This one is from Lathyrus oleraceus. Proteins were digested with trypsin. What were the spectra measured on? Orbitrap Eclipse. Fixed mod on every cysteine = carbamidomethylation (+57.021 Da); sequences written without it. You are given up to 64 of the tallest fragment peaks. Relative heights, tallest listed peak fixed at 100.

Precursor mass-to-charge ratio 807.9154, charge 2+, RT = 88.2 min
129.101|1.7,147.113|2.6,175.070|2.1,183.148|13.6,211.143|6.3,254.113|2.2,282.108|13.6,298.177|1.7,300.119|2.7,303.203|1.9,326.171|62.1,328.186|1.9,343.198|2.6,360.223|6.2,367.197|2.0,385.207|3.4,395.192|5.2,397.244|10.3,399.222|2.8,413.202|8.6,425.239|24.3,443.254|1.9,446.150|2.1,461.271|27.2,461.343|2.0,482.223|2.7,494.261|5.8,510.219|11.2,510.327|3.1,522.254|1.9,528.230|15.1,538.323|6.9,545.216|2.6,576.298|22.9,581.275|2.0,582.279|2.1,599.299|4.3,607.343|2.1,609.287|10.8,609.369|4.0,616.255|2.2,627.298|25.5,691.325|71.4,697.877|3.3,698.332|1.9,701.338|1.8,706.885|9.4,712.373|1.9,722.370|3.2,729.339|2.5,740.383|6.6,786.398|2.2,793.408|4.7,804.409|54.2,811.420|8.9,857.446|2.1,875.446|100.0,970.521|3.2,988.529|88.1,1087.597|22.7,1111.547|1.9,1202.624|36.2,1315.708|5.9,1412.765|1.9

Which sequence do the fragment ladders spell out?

A neutral mass of 1613.816 Da follows from the precursor at m/z 807.9154 with charge 2+.

Reading from the C-terminal end, the y series starts at water plus a proton (19.018):
y1 147.113: +128.095 = K
y 303.203: +156.090 = maybe R, or G + V; order not shown
y 360.223: +57.020 = G
y 461.271: +101.048 = T
y 576.298: +115.027 = D
y 691.325: +115.027 = possibly D
y 804.409: +113.084 = L/I
y 875.446: +71.037 = A
y 988.529: +113.083 = L/I
y 1087.597: +99.068 = V
y 1202.624: +115.027 = D
y 1315.708: +113.084 = L/I
y 1412.765: +97.057 = P
Whole peptide (MH+) minus the last y ion: 202.06 = maybe A + M, or D + S; order not shown

Here is the b series, read from the N-terminus and starting from a proton (1.007):
b 300.119: +299.112 = a stretch that the mass alone does not identify
b 413.202: +113.083 = L/I
b 528.230: +115.028 = D
b 627.298: +99.068 = V
b 740.383: +113.085 = L/I
b 811.420: +71.037 = A

What the steps support is {202.06}PLDVLAL{115.027}DTG{156.090}K; they leave the rest open. Read L as L or I.

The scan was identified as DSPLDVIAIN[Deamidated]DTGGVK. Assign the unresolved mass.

- DS: calculated 202.059, observed 202.06
- N[Deamidated]: calculated 115.027, observed 115.027
- GV: calculated 156.090, observed 156.090
Total: 1613.815 Da calculated, 1613.816 Da from the precursor.

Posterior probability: 99%
Explained peaks:
- y1-H2O, 129.10
- y1, 147.11
- a2, 175.07
- int(PL-CO), 183.15
- int(PL), 211.14
- b3-H2O, 282.11
- int(SPL), 298.18
- b3, 300.12
- y3, 303.20
- int(PLD), 326.17
- int(LDV), 328.19
- y4-NH3, 343.20
- y4, 360.22
- a4, 385.21
- b4-H2O, 395.19
- int(DVIA), 399.22
- b4, 413.20
- int(PLDV), 425.24
- y5, 461.27
- b5-H2O, 510.22
- b5, 528.23
- int(PLDVI), 538.32
- y6, 576.30
- a6, 599.30
- b6-H2O, 609.29
- b6, 627.30
- y7, 691.33
- y14-H2O^2, 697.88
- y14^2, 706.89
- b7-H2O, 722.37
- b7, 740.38
- y8-H2O, 786.40
- b8-H2O, 793.41
- y8, 804.41
- b8, 811.42
- y9, 875.45
- y10-H2O, 970.52
- y10, 988.53
- y11, 1087.60
- y12, 1202.62
- y13, 1315.71
- y14, 1412.77